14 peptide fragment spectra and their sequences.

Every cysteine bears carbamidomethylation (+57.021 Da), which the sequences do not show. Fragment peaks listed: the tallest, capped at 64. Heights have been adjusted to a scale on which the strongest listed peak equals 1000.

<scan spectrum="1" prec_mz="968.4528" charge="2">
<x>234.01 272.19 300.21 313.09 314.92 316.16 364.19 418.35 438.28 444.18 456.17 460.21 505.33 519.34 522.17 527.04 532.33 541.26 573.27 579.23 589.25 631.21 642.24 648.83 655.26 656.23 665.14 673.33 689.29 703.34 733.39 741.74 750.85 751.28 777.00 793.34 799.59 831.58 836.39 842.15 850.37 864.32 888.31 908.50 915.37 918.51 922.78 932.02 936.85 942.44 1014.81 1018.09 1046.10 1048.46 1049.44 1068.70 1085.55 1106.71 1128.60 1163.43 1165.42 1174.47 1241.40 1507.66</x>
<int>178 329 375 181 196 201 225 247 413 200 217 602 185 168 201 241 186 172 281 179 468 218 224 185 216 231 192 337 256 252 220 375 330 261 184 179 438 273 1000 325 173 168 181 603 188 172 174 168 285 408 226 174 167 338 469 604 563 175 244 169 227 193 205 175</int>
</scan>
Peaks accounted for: 234.01 is y2 +SK; 460.21 is y4 +PE; 850.37 is y7 +QFD; 1048.46 is y9 +PT; 1163.43 is y10 +D; 1507.66 is y14; 300.21 is b2 +IW; 573.27 is b5 +ESG; 888.31 is b8 +VTD; 272.19 is a2
Best hit: IWESGVTDPTQFDPESK
How sure: high, 99%
Could also be: none close
Calculated monoisotopic mass: 1934.8898 Da | Matched intensity: 16% | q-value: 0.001 | Measured neutral mass: 1934.891 Da

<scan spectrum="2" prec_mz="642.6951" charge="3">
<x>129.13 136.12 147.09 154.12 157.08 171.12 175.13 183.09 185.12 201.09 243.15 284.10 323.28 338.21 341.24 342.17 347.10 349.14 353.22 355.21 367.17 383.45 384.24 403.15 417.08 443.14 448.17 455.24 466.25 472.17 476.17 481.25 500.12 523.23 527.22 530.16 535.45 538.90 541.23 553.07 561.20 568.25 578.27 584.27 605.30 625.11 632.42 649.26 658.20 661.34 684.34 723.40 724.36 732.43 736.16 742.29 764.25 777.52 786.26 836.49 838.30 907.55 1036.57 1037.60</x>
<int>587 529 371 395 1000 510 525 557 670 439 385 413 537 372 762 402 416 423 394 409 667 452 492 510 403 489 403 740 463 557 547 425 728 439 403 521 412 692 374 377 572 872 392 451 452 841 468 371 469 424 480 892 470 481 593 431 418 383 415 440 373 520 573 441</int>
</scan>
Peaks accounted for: 147.09 is y1 +K; 284.10 is y2 +H; 355.21 is y3 +A; 723.40 is y7; 836.49 is y8 +L; 907.55 is y9 +A; 1036.57 is y10 +E; 185.12 is b2 +AL; 527.22 is b5 +EVN; 157.08 is a2; 136.12 is Imm-Y; 724.36 is y7 M+1; 1037.60 is y10 M+1
Best hit: ALEVNSYLEALGVLVAHK
How sure: high, 99%
Could also be: none close
Calculated monoisotopic mass: 1925.0622 Da | Matched intensity: 22% | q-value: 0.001 | Measured neutral mass: 1925.063 Da

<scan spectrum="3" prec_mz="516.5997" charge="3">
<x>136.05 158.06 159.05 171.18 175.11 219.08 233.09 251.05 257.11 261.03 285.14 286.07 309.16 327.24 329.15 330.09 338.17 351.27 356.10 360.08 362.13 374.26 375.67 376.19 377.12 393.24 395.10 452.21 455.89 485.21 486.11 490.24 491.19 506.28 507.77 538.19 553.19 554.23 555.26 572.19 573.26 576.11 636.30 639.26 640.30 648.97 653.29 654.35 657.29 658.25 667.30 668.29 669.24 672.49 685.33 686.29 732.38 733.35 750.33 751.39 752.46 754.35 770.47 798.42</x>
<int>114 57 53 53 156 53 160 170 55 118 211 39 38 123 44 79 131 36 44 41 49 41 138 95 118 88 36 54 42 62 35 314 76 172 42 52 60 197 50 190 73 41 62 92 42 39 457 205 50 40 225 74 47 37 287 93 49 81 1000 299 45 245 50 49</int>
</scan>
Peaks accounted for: 175.11 is y1 +R; 377.12 is y3 +SD; 490.24 is y4 +L; 653.29 is y5 +Y; 327.24 is y5^2; 750.33 is y6 +P; 375.67 is y6^2; 285.14 is b2 +HF; 356.10 is b3 +A; 485.21 is b4 +E; 572.19 is b5 +S; 685.33 is b6 +L; 798.42 is b7 +I; 158.06 is y1-NH3; 360.08 is y3-NH3; 636.30 is y5-NH3; 732.38 is y6-H2O; 733.35 is y6-NH3; 338.17 is b3-H2O; 554.23 is b5-H2O; 667.30 is b6-H2O; 257.11 is a2; 136.05 is Imm-Y; 491.19 is y4 M+1; 555.26 is b5-H2O M+1; 573.26 is b5 M+1; 654.35 is y5 M+1; 668.29 is b6-H2O M+1; 686.29 is b6 M+1; 751.39 is y6 M+1
Best hit: HFAESLIPYLSDR
How sure: high, 99%
Could also be: none close
Calculated monoisotopic mass: 1546.7780 Da | Matched intensity: 68% | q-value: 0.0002 | Measured neutral mass: 1546.777 Da

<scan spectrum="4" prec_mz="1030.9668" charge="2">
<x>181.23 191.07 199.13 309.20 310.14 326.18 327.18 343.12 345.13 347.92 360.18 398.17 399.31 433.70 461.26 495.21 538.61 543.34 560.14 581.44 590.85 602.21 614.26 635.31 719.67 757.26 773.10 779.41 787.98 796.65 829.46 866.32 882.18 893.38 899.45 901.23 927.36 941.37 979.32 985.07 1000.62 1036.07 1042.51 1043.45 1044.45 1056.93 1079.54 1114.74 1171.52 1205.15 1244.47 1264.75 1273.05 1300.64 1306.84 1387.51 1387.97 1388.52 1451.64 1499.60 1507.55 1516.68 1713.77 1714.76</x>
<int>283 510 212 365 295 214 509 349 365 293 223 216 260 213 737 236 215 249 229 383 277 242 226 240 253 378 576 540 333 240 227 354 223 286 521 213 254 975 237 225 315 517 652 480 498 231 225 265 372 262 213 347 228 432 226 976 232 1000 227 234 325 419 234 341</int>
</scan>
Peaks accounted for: 360.18 is y3 +ANR; 461.26 is y4 +T; 941.37 is y8; 1042.51 is y9 +T; 1171.52 is y10 +E; 1300.64 is y11 +E; 1387.51 is y12 +S; 1713.77 is y15 +PTQ; 343.12 is y3-NH3; 543.34 is y5-NH3; 191.07 is a2; 1043.45 is y9 M+1
Best hit: AFEPTQSEETYSMVTANR
How sure: high, 99%
Could also be: none close
Calculated monoisotopic mass: 2059.9157 Da | Matched intensity: 28% | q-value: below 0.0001 | Measured neutral mass: 2059.919 Da

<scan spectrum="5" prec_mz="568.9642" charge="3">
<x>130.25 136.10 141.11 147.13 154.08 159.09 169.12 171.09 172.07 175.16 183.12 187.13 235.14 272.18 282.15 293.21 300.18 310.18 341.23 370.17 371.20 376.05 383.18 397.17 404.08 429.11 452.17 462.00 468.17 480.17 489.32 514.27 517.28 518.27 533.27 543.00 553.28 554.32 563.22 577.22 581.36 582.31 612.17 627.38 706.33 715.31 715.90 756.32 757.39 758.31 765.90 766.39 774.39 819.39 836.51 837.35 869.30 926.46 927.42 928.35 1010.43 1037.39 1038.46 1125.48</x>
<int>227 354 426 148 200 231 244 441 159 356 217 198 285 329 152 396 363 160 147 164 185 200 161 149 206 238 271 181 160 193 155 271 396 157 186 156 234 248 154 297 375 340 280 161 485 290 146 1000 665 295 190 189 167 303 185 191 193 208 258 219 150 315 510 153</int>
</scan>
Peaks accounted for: 147.13 is y1 +K; 183.12 is y3^2 +FA; 452.17 is y4 +S; 612.17 is y5 +C; 756.32 is y7 +GS; 869.30 is y8 +I; 926.46 is y9 +G; 514.27 is y10^2 +T; 300.18 is b2 +LW; 371.20 is b3 +A; 468.17 is b4 +P; 581.36 is b5 +L; 836.51 is b8 +PTG; 627.38 is b12^2; 1010.43 is y10-NH3; 282.15 is b2-H2O; 272.18 is a2; 159.09 is Imm-W
Best hit: LWAPLPTGIGSCSFAK
How sure: high, 99%
Could also be: none close
Calculated monoisotopic mass: 1703.8705 Da | Matched intensity: 29% | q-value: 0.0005 | Measured neutral mass: 1703.871 Da

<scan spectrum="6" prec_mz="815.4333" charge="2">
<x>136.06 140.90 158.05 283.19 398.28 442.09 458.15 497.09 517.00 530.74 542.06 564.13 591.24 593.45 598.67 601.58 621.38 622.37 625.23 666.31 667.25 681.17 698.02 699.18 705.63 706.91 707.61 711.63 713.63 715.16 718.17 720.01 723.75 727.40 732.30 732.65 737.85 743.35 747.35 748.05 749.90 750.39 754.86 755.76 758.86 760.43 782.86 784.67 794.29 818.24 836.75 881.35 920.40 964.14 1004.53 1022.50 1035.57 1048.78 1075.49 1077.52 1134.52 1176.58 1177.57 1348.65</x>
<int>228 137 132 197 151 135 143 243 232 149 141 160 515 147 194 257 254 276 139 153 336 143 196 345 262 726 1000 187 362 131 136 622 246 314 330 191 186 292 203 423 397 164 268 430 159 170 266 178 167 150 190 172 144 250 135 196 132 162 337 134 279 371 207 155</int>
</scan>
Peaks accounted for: 743.35 is y7; 1075.49 is y10 +GFQ; 1176.58 is y11 +T; 1348.65 is y13 +TA; 758.86 is y15^2 +PA; 699.18 is b14^2; 1177.57 is y11 M+1
Best hit: IPATATGFQATSHLSK
How sure: fairly high, 90%
Could also be: none close
Calculated monoisotopic mass: 1628.8522 Da | Matched intensity: 12% | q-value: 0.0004 | Measured neutral mass: 1628.852 Da

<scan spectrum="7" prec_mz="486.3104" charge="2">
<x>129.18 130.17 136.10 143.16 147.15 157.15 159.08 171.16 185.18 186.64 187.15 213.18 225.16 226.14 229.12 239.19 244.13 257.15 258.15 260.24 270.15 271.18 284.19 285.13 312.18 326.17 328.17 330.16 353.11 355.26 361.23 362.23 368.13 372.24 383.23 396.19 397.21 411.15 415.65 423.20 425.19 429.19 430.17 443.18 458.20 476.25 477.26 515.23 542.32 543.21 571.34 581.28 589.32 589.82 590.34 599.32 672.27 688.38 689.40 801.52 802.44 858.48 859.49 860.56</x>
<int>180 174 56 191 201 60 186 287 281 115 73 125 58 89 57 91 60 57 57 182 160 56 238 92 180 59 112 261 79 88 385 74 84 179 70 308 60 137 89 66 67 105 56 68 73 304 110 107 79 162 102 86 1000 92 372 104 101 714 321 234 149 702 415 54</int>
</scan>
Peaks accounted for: 147.15 is y1 +K; 260.24 is y2 +L; 361.23 is y3 +T; 476.25 is y4 +D; 589.32 is y5 +L; 688.38 is y6 +V; 801.52 is y7 +L; 858.48 is y8 +G; 171.16 is b2 +LG; 284.19 is b3 +L; 383.23 is b4 +V; 129.18 is y1-H2O; 458.20 is y4-H2O; 571.34 is y5-H2O; 143.16 is a2; 355.26 is a4; 362.23 is y3 M+1; 689.40 is y6 M+1; 802.44 is y7 M+1; 859.49 is y8 M+1
Best hit: LGLVLDTLK
How sure: high, 99%
Could also be: none close
Calculated monoisotopic mass: 970.6063 Da | Matched intensity: 54% | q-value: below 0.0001 | Measured neutral mass: 970.606 Da

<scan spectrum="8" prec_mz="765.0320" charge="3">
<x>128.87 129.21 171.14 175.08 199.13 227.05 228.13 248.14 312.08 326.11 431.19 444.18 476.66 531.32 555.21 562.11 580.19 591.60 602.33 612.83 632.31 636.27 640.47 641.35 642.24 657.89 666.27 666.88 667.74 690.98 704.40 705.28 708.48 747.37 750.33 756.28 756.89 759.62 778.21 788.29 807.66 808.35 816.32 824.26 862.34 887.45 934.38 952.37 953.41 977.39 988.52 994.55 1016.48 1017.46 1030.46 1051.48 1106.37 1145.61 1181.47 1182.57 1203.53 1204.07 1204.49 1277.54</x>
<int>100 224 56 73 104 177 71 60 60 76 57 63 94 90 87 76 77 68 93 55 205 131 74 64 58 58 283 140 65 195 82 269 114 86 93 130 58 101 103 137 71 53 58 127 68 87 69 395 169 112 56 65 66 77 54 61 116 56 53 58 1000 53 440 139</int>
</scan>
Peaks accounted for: 248.14 is y2 +TK; 756.28 is y6; 952.37 is y8 +PV; 476.66 is y8^2; 1051.48 is y9 +V; 1277.54 is y11 +PE; 788.29 is b8; 887.45 is b9 +V; 444.18 is b9^2; 1016.48 is b10 +E; 934.38 is y8-H2O; 808.35 is y14-H2O^2; 555.21 is b6-H2O; 612.83 is b12-H2O^2; 632.31 is a7; 953.41 is y8 M+1
Best hit: TKANSASQVEPEVPVDDYDTK
How sure: fairly high, 90%
Could also be: none close
Calculated monoisotopic mass: 2292.0758 Da | Matched intensity: 24% | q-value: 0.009 | Measured neutral mass: 2292.074 Da

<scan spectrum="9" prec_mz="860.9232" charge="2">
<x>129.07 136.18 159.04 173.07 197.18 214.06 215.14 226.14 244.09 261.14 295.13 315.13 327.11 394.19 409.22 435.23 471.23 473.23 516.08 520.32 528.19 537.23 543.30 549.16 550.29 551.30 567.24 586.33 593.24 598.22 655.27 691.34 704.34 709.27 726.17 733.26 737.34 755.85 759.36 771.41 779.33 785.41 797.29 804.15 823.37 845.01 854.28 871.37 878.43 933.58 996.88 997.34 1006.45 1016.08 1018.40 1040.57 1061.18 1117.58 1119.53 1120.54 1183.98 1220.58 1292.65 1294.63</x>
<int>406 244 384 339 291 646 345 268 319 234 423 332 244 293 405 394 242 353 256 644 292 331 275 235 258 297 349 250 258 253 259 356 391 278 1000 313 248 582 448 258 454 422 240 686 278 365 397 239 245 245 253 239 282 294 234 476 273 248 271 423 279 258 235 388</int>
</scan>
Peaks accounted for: 409.22 is y3 +AYR; 537.23 is y5 +GA; 878.43 is y8 +NNL; 1006.45 is y9 +Q; 1119.53 is y10 +I; 1220.58 is y11 +T; 244.09 is b2 +EN; 226.14 is b2-H2O; 1294.63 is b12-H2O; 473.23 is a4; 136.18 is Imm-Y; 159.04 is Imm-W
Best hit: ENWATIQNNLGAAYR
How sure: fairly high, 90%
Could also be: none close
Calculated monoisotopic mass: 1719.8329 Da | Matched intensity: 17% | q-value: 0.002 | Measured neutral mass: 1719.832 Da

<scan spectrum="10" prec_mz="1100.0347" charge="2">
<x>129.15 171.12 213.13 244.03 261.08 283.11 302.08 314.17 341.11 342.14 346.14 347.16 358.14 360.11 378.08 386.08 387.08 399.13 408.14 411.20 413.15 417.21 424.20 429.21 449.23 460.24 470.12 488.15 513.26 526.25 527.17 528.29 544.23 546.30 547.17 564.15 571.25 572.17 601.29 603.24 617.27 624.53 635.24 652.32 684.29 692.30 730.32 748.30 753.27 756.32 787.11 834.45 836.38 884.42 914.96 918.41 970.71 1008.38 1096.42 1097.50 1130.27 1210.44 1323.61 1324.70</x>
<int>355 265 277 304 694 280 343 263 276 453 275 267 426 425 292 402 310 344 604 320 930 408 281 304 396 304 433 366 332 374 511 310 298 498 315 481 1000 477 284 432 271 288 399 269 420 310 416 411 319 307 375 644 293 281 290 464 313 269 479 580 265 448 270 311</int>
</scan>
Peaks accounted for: 261.08 is y2 +NK; 408.14 is y3 +F; 571.25 is y4 +Y; 684.29 is y5 +I; 884.42 is y7 +EA; 1096.42 is y9 +PD; 1210.44 is y10 +N; 1323.61 is y11 +L; 564.15 is b5; 635.24 is b6 +A; 748.30 is b7 +L; 617.27 is b6-H2O; 730.32 is b7-H2O; 572.17 is y4 M+1
Best hit: ADFTEALQLNPDEAIYFNK
How sure: high, 99%
Could also be: none close
Calculated monoisotopic mass: 2198.0532 Da | Matched intensity: 27% | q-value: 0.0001 | Measured neutral mass: 2198.055 Da

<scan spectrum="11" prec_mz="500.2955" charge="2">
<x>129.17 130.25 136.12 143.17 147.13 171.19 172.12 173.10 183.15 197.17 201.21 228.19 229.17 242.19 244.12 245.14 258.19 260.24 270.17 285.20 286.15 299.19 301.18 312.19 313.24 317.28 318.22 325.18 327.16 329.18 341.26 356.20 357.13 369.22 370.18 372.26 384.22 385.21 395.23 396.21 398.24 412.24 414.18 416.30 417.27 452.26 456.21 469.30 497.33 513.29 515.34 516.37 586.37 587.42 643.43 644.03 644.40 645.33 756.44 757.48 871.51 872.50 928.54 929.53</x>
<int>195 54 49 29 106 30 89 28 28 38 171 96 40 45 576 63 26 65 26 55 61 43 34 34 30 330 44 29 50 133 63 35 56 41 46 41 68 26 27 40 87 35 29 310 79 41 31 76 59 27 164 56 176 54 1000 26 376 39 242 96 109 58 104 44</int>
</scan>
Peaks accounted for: 147.13 is y1 +K; 260.24 is y2 +L; 317.28 is y3 +G; 416.30 is y4 +V; 515.34 is y5 +V; 258.19 is y5^2; 586.37 is y6 +A; 643.43 is y7 +G; 756.44 is y8 +L; 871.51 is y9 +D; 928.54 is y10 +G; 129.17 is b2 +AG; 244.12 is b3 +D; 357.13 is b4 +L; 414.18 is b5 +G; 242.19 is y2-H2O; 299.19 is y3-H2O; 398.24 is y4-H2O; 497.33 is y5-H2O; 396.21 is b5-H2O; 329.18 is a4; 417.27 is y4 M+1; 516.37 is y5 M+1; 587.42 is y6 M+1; 757.48 is y8 M+1; 872.50 is y9 M+1; 929.53 is y10 M+1
Best hit: AGDLGAVVGLK
How sure: high, 99%
Could also be: none close
Calculated monoisotopic mass: 998.5760 Da | Matched intensity: 67% | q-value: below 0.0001 | Measured neutral mass: 998.576 Da

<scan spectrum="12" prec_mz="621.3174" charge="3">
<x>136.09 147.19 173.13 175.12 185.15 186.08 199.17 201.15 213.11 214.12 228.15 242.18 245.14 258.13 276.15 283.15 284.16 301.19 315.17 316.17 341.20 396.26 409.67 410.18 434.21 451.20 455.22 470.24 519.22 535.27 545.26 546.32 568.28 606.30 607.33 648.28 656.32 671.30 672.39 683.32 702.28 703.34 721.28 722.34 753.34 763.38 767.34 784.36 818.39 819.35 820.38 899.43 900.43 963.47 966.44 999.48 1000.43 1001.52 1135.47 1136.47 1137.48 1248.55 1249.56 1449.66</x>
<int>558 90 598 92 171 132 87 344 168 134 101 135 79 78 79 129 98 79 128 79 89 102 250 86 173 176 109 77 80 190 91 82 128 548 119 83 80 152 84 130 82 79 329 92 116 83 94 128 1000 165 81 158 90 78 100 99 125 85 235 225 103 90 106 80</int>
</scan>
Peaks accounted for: 147.19 is y1 +K; 276.15 is y2 +E; 519.22 is y4 +KD; 648.28 is y5 +E; 763.38 is y6 +D; 963.47 is y8 +TV; 1135.47 is y10 +GD; 568.28 is y10^2; 1248.55 is y11 +L; 201.15 is b2 +TV; 315.17 is b3 +N; 784.36 is b8; 899.43 is b9 +D; 1000.43 is b10 +T; 258.13 is y2-H2O; 396.26 is b4-H2O; 173.13 is a2; 900.43 is b9 M+1; 1001.52 is b10 M+1
Best hit: TVNVSILGDTVDEKDEK
How sure: high, 99%
Could also be: none close
Calculated monoisotopic mass: 1860.9317 Da | Matched intensity: 28% | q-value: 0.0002 | Measured neutral mass: 1860.930 Da

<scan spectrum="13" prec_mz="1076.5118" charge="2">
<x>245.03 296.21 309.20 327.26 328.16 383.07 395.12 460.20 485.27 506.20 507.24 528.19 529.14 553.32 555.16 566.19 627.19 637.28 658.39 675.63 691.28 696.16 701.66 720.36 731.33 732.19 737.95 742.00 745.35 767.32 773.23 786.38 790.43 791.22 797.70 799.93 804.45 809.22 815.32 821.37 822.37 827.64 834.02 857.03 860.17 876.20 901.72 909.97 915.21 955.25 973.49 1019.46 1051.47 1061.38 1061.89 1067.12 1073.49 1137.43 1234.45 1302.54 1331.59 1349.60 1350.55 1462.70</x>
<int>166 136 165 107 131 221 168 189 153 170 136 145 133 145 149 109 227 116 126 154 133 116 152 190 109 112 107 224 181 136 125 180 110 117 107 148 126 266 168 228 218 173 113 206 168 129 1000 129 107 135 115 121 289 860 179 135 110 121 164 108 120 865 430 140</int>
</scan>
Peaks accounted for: 506.20 is y4; 720.36 is y6 +DV; 821.37 is y7 +T; 1349.60 is y12; 1462.70 is y13 +L; 460.20 is b5; 1331.59 is b13; 973.49 is a10; 1350.55 is y12 M+1
Best hit: GTSVDETLPTTTQTDVETEK
How sure: fairly high, 90%
Could also be: none close
Calculated monoisotopic mass: 2151.0067 Da | Matched intensity: 20% | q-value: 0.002 | Measured neutral mass: 2151.009 Da

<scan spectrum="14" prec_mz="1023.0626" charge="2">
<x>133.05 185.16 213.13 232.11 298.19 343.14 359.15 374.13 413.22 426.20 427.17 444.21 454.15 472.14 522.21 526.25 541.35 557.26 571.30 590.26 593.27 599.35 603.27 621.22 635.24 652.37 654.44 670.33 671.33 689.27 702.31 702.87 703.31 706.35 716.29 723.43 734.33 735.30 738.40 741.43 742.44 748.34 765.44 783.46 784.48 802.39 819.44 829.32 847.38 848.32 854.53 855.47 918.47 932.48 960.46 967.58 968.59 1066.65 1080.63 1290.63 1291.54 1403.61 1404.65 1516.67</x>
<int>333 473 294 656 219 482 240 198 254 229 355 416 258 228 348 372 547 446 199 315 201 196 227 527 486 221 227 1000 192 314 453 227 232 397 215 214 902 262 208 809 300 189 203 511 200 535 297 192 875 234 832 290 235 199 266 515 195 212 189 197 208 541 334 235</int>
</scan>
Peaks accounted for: 133.05 is y1 +N; 232.11 is y2 +V; 343.14 is b4; 472.14 is b5 +E; 635.24 is b6 +Y; 734.33 is b7 +V; 847.38 is b8 +L; 960.46 is b9 +L; 1403.61 is b13; 702.31 is b13^2; 1516.67 is b14 +I; 454.15 is b5-H2O; 716.29 is b7-H2O; 829.32 is b8-H2O; 444.21 is a5; 819.44 is a8; 932.48 is a9; 706.35 is a7 or y13^2; 735.30 is b7 M+1; 848.32 is b8 M+1; 1404.65 is b13 M+1
Best hit: LGGDEYVLLAEKDILAIVN
How sure: high, 99%
Could also be: none close
Calculated monoisotopic mass: 2044.1092 Da | Matched intensity: 37% | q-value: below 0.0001 | Measured neutral mass: 2044.111 Da

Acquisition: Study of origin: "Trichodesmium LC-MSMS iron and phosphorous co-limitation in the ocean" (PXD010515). The sample comes from Trichodesmium erythraeum IMS101. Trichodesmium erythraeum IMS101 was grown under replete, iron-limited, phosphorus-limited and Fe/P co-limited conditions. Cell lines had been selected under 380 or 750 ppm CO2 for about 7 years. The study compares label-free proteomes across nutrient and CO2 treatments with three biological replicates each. Recorded for this sample: strain: IMS101. Digestion of the proteins employed trypsin. Run on Orbitrap Fusion. Fragment masses are of low resolution, good to about 0.5 m/z.